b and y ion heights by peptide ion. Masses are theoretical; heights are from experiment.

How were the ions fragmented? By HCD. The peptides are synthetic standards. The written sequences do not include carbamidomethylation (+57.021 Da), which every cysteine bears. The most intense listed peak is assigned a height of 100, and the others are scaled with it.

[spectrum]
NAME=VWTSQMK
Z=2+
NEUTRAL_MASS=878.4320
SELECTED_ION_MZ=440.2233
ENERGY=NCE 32
mz        rel. int. Ion
147.1128  7.0       y(1)
278.1533  21.0      y(2)
286.1550  15.0      b(2)
406.2119  7.0       y(3)
493.2439  23.0      y(4)
594.2916  100.0     y(5)
780.3709  37.0      y(6)

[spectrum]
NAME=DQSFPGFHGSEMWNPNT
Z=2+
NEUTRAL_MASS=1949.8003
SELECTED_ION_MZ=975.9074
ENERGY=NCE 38
mz        rel. int. Ion
120.0655  4.0       y(1)
234.1084  35.0      y(2)
244.0928  63.0      b(2)
331.1248  23.0      b(3)
331.1612  100.0     y(3)
445.2041  4.0       y(4)
632.2675  3.0       b(6)
779.3359  5.0       b(7)
916.3948  10.0      b(8)
973.4163  8.0       b(9)
1060.4482 5.0       b(10)
1172.4789 4.0       y(10)
1189.4908 11.0      b(11)
1320.5314 8.0       b(12)

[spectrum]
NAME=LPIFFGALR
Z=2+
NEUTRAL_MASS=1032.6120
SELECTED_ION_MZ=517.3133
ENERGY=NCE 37
mz        rel. int. Ion
175.1190  11.0      y(1)
211.1441  38.0      b(2)
324.2282  3.0       b(3)
359.2401  1.0       y(3)
416.2616  17.0      y(4)
460.7713  5.0       y(8)++
471.2966  2.0       b(4)
563.3300  36.0      y(5)
710.3984  100.0     y(6)
823.4825  42.0      y(7)
920.5353  13.0      y(8)

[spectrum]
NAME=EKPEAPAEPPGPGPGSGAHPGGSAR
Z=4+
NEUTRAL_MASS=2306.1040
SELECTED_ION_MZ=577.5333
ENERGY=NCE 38
mz        rel. int. Ion
175.1190  14.0      y(1)
258.1448  6.0       b(2)
272.6455  27.0      y(6)++
350.8407  7.0       y(12)+++
390.2096  5.0       y(4)
402.1988  14.0      y(14)+++
447.2310  21.0      y(5)
453.5569  6.0       y(16)+++
477.2310  4.0       y(11)++
484.2402  5.0       b(4)
485.9078  28.0      y(17)+++
525.7574  36.0      y(12)++
544.2838  100.0     y(6)
554.2681  23.0      y(13)++
555.2773  30.0      b(5)
602.7945  27.0      y(14)++
631.3052  19.0      y(15)++
679.8316  26.0      y(16)++
681.3427  15.0      y(7)
706.3463  5.0       b(15)++
723.3672  9.0       b(7)
728.3580  21.0      y(17)++
809.4012  10.0      y(9)
852.4098  19.0      b(8)
896.4333  5.0       y(10)
912.4428  9.0       y(21)++
953.4548  7.0       y(11)
1050.5076 10.0      y(12)
1107.5291 7.0       y(13)

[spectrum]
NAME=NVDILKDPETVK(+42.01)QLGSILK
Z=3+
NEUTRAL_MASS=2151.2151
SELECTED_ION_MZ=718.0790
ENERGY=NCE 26
mz        rel. int. Ion
147.1128  8.0       y(1)
214.1186  32.0      b(2)
260.1969  6.0       y(2)
329.1456  17.0      b(3)
442.2296  7.0       b(4)
464.7949  13.0      y(8)++
517.3344  23.0      y(5)
563.2930  5.0       b(10)++
630.4185  17.0      y(6)
677.9006  5.0       y(12)++
758.4771  31.0      y(7)
798.4356  14.0      b(7)
799.4616  22.0      y(14)++
818.4512  8.0       b(14)++
856.0037  29.0      y(15)++
912.5457  8.0       y(16)++
928.5826  44.0      y(8)
970.0591  100.0     y(17)++
1027.6510 15.0      y(9)
1125.5786 5.0       b(10)
1224.6471 8.0       b(11)
1354.7941 15.0      y(12)

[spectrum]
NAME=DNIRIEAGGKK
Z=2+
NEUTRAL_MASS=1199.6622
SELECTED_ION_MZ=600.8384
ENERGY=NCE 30
mz        rel. int. Ion
147.1128  71.0      y(1)
230.0771  12.0      b(2)
275.2078  20.0      y(2)
332.2292  6.0       y(3)
389.2507  9.0       y(4)
460.2878  28.0      y(5)
486.3035  7.0       y(9)++
499.2623  9.0       b(4)
527.7856  11.0      b(10)++
543.3250  100.0     y(10)++
589.3304  6.0       y(6)
612.3464  7.0       b(5)
702.4145  6.0       y(7)
741.3890  38.0      b(6)
812.4261  25.0      b(7)
869.4476  32.0      b(8)
926.4690  77.0      b(9)
1054.5640 86.0      b(10)

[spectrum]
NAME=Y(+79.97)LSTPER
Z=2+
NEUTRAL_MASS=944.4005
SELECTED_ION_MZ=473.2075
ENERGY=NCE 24
mz        rel. int. Ion
175.1190  4.0       y(1)
357.1210  25.0      b(2)
401.2143  39.0      y(3)
444.1530  7.0       b(3)
502.2620  20.0      y(4)
589.2940  100.0     y(5)
702.3781  4.0       y(6)

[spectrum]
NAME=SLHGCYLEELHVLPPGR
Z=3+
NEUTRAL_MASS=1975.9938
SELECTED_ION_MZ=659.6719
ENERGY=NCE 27
mz        rel. int. Ion
175.1190  2.5       y(1)
201.1234  7.5       b(2)
329.1932  15.0      y(3)
338.1823  40.0      b(3)
388.2323  42.5      y(7)++
395.2037  5.0       b(4)
426.2459  100.0     y(4)
444.7743  15.0      y(8)++
509.2956  5.0       y(9)++
539.3300  77.5      y(5)
545.2371  5.0       b(9)++
573.8170  7.5       y(10)++
601.7792  2.5       b(10)++
630.3589  5.0       y(11)++
638.3984  55.0      y(6)
670.3086  72.5      b(11)++
711.8906  10.0      y(12)++
719.8428  55.0      b(12)++
775.4573  20.0      y(7)
776.3848  37.5      b(13)++
791.9059  15.0      y(13)++
820.4167  100.0     y(14)++
831.3818  5.0       b(7)
888.5414  5.0       y(8)
888.9462  30.0      y(15)++
960.4244  10.0      b(8)
1089.4669 17.5      b(9)
1146.6266 2.5       y(10)
1202.5510 27.5      b(10)

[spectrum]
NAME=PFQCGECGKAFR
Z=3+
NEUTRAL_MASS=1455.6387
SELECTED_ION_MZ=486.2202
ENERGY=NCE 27
mz        rel. int. Ion
175.1190  6.6       y(1)
245.1284  26.4      b(2)
261.1634  1.1       y(4)++
289.6741  3.3       y(5)++
322.1874  6.6       y(2)
369.6894  16.5      y(6)++
373.1870  12.1      b(3)
393.2245  19.8      y(3)
434.2107  2.2       y(7)++
462.7214  18.7      y(8)++
521.3195  4.4       y(4)
533.2177  3.3       b(4)
542.7368  65.9      y(9)++
578.3409  16.5      y(5)
590.2391  4.4       b(5)
606.7661  71.4      y(10)++
680.3003  100.0     y(11)++
719.2817  5.5       b(6)
738.3716  13.2      y(6)
867.4141  2.2       y(7)
924.4356  11.0      y(8)
1084.4663 11.0      y(9)

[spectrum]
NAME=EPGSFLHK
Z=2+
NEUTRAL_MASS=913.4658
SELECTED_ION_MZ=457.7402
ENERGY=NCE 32
mz        rel. int. Ion
147.1128  45.1      y(1)
272.6657  5.6       y(4)++
284.1717  100.0     y(2)
316.1818  14.1      y(5)++
344.6925  26.8      y(6)++
393.2189  36.6      y(7)++
397.2558  42.3      y(3)
544.3242  49.3      y(4)
631.3562  16.9      y(5)
688.3777  95.8      y(6)
768.3675  7.0       b(7)
785.4304  4.2       y(7)

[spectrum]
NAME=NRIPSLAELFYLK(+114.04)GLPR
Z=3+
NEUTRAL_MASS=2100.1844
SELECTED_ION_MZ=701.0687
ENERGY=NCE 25
mz        rel. int. Ion
175.1190  8.0       y(1)
271.1513  3.0       b(2)
272.1717  100.0     y(2)
342.7112  5.0       y(5)++
376.7243  14.0      b(7)++
384.2354  13.0      b(3)
385.2558  12.0      y(3)
399.2532  15.0      y(6)++
441.2456  42.0      b(8)++
442.2773  91.0      y(4)
480.7849  40.0      y(7)++
481.2881  13.0      b(4)
497.7876  56.0      b(9)++
554.3191  22.0      y(8)++
568.3202  4.0       b(5)
571.3218  43.0      b(10)++
610.8611  11.0      y(9)++
652.8535  31.0      b(11)++
675.3824  5.0       y(10)++
681.4042  16.0      b(6)
684.4152  66.0      y(5)
709.3956  10.0      b(12)++
752.4413  19.0      b(7)
797.4992  57.0      y(6)
830.4645  37.0      b(13)++
858.9752  8.0       b(14)++
859.4854  10.0      y(14)++
881.4839  79.0      b(8)
915.5173  51.0      b(15)++
916.0275  49.0      y(15)++
960.5625  74.0      y(7)
964.0436  7.0       b(16)++
994.5680  53.0      b(9)
1107.6310 43.0      y(8)
1141.6365 49.0      b(10)
1220.7150 7.0       y(9)
1304.6997 15.0      b(11)
1349.7576 5.0       y(10)
1417.7838 14.0      b(12)

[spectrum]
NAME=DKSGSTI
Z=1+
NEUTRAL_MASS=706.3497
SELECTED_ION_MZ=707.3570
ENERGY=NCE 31
mz        rel. int. Ion
132.1019  8.0       y(1)
233.1496  57.0      y(2)
244.1292  100.0     b(2)
320.1816  13.0      y(3)
331.1612  84.0      b(3)
388.1827  87.0      b(4)
464.2351  45.0      y(5)
475.2147  67.0      b(5)
576.2624  51.0      b(6)
592.3301  55.0      y(6)

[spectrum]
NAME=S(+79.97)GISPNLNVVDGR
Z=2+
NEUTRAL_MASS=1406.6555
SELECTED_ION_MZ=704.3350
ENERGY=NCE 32
mz        rel. int. Ion
175.1190  6.0       y(1)
225.0271  2.0       b(2)
232.1404  35.0      y(2)
338.1112  30.0      b(3)
347.1674  11.0      y(3)
425.1432  5.0       b(4)
446.2358  16.0      y(4)
492.2671  29.0      y(9)++
535.7831  19.0      y(10)++
545.3042  12.0      y(5)
659.3471  26.0      y(6)
772.4312  17.0      y(7)
886.4741  15.0      y(8)
983.5269  100.0     y(9)
1070.5588 98.0      y(10)